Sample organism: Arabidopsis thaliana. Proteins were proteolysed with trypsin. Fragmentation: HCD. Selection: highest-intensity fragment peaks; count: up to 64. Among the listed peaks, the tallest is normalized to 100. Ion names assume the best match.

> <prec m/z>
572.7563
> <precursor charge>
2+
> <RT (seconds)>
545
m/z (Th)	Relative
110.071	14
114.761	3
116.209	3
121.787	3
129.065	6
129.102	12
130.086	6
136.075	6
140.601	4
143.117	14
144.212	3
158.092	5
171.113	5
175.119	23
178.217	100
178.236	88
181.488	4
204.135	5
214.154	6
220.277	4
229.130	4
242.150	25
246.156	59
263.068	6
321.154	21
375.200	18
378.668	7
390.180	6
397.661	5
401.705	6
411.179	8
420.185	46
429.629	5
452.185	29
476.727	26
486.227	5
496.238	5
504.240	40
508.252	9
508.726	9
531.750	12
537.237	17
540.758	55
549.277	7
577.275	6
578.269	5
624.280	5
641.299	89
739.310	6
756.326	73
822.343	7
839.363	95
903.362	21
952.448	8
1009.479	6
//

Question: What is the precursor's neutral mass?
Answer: 1143.498 Da, where the mass equals 2 times (m/z − 1.00728).

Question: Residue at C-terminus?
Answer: Arginine [R].

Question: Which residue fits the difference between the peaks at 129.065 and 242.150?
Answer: For a gap of 113.085, the match is leucine or isoleucine (L/I), with residue mass 113.084.

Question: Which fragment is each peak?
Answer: 175.119 y1; 246.156 y2; 375.200 y3; 504.240 y4; 641.299 y5; 321.154 y5^2; 756.326 y6; 378.668 y6^2; 903.362 y7; 452.185 y7^2; 508.726 y8^2; 537.237 y9^2; 129.065 b2; 242.150 b3; 158.092 y1-NH3; 229.130 y2-NH3; 486.227 y4-H2O; 624.280 y5-NH3; 839.363 y7-CH4SO; 420.185 y7-CH4SO^2; 952.448 y8-CH4SO; 476.727 y8-CH4SO^2; 577.275 b6-CH4SO; 214.154 a3; 540.758 precursor-CH4SO^2; 143.117 int GI-CO; 171.113 int GI; 263.068 int M(ox)D; 110.071 immonium H

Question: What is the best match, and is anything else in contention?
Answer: AGIM(ox)DHEEAR (prob. 0.99)

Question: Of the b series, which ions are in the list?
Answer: b2 and b3.

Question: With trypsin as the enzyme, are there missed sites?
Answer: None were missed.

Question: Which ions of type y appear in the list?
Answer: y1, y2, y3, y4, y5, y6, y7, y8 and y9.

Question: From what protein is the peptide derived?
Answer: Small ribosomal subunit protein uS8z/uS8w (RPS15AA, P42798), residues 108 to 117; it is shared, with other genes numbering 6.